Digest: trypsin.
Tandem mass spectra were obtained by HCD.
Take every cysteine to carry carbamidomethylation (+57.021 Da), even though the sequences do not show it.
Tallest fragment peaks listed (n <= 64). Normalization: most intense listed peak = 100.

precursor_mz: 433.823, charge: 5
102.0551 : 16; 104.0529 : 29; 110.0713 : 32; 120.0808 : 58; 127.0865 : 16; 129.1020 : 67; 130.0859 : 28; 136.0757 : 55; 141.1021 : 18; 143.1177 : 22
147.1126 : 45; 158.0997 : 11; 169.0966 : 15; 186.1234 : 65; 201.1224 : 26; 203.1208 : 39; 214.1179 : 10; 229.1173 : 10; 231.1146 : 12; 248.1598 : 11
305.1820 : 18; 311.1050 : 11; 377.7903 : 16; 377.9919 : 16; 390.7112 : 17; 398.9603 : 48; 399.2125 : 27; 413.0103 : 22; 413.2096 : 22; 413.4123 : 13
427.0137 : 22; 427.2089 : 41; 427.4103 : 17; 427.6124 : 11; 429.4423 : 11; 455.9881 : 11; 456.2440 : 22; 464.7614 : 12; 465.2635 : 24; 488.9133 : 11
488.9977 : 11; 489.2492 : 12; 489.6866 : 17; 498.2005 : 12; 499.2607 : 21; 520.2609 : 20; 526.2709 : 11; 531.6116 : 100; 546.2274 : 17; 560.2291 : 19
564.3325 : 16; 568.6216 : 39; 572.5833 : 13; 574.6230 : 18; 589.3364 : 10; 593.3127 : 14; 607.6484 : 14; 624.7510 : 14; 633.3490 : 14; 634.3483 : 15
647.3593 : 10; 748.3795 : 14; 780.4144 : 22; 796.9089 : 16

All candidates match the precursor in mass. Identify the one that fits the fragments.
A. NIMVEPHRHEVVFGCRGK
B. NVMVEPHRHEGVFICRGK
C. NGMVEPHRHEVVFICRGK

NVMVEPHRHEGVFICRGK (B).

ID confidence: confident
Explained peaks: 102.0551 [immonium E] | 104.0529 [immonium M] | 110.0713 [immonium H] | 120.0808 [immonium F] | 129.1020 [y1-H2O] | 130.0859 [y1-NH3] | 147.1126 [y1] | 186.1234 [a2] | 214.1179 [b2] | 390.7112 [y6 2+] | 499.2607 [y12 3+] | 520.2609 [y4] | 531.6116 [y13 3+] | 574.6230 [y14 3+] | 607.6484 [y15 3+] | 633.3490 [y5] | 748.3795 [y12 2+] | 780.4144 [y6] | 796.9089 [y13 2+]